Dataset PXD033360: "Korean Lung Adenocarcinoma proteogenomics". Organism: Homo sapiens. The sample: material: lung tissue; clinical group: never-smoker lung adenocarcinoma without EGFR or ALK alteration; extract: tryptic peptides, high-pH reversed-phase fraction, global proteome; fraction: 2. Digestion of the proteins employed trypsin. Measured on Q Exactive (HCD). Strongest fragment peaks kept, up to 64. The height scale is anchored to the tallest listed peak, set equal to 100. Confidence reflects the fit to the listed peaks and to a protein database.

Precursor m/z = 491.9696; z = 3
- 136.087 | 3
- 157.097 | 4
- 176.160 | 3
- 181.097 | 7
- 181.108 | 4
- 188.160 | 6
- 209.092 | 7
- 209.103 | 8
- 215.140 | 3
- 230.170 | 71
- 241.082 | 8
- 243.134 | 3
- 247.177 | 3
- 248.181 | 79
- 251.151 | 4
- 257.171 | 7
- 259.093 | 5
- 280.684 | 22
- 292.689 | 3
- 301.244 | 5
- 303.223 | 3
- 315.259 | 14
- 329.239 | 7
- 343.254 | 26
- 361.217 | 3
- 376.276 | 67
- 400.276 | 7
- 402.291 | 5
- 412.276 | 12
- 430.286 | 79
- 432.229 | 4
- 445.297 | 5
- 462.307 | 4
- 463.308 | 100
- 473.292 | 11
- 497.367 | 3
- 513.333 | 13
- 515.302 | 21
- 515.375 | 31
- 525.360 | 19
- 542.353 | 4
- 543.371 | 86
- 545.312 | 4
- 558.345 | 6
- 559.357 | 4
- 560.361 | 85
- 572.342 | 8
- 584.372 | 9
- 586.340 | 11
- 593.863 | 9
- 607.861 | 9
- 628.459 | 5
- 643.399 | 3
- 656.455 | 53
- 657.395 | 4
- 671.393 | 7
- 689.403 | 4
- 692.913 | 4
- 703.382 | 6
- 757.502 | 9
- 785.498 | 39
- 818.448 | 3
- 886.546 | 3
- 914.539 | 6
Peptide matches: {"(tmt)-ISILEEPSK(tmt)": 0.99}
Modified residues: a TMT 6/10/11-plex tag on the N-terminus and a TMT 6/10/11-plex tag on K9; Calculated monoisotopic mass: 1472.8856 Da; Error: +0.9 ppm; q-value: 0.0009; Protein's organism: Homo sapiens; Neutral mass: 1472.887 Da; Stretches of unproven order: none
Explained peaks: internal LE-CO = 215.140 | intact tag = 230.170 | internal EE-H2O = 241.082 | internal LE = 243.134 | internal EE = 259.093 | y3(2+) = 280.684 | a1 = 315.259 | b1 = 343.254 | y1 = 376.276 | a2 = 402.291 | b2-H2O = 412.276 | b2 = 430.286 | y2-H2O = 445.297 | y2 = 463.308 | a3 = 515.375 | b3-H2O = 525.360 | y3-H2O = 542.353 | b3 = 543.371 | y3 = 560.361 | a4 = 628.459 | b4 = 656.455 | y4-H2O = 671.393 | y4 = 689.403 | a5 = 757.502 | b5 = 785.498 | y5 = 818.448 | a6 = 886.546 | b6 = 914.539